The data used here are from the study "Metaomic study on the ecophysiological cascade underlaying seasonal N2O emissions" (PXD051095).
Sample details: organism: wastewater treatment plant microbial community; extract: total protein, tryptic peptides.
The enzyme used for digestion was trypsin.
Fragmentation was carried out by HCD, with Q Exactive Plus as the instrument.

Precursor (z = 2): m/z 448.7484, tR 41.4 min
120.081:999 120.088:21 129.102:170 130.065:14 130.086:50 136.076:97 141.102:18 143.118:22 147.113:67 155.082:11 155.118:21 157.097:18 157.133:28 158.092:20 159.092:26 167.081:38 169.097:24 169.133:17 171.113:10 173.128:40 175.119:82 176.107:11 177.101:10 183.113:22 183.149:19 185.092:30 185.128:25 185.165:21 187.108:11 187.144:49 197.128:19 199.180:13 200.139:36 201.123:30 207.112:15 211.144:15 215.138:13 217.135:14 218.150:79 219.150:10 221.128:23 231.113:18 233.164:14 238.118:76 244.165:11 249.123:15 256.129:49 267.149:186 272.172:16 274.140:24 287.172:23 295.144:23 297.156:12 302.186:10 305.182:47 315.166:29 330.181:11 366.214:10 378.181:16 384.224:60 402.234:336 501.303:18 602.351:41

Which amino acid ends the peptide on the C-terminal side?
Lysine [K].

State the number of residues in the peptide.
8 amino acid residues.

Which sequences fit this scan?
FFTVPSAK
Confidence: confident
Next best: none

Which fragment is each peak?
120.081 (imm F), 129.102 (y1-H2O), 130.086 (y1-NH3), 147.113 (y1), 157.097 (int PS-CO), 167.081 (int PS-H2O), 169.133 (int VP-CO), 185.092 (int PS), 197.128 (int VP), 200.139 (y2-H2O), 201.123 (y2-NH3), 218.150 (y2), 221.128 (int FT-CO), 231.113 (int FT-H2O), 238.118 (int PSA-H2O), 249.123 (int FT), 256.129 (int PSA), 267.149 (a2), 287.172 (y3-H2O), 295.144 (b2), 305.182 (y3), 378.181 (b3-H2O), 384.224 (y4-H2O), 402.234 (y4), 501.303 (y5), 602.351 (y6)

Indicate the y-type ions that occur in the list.
y1, y2, y3, y4, y5 and y6.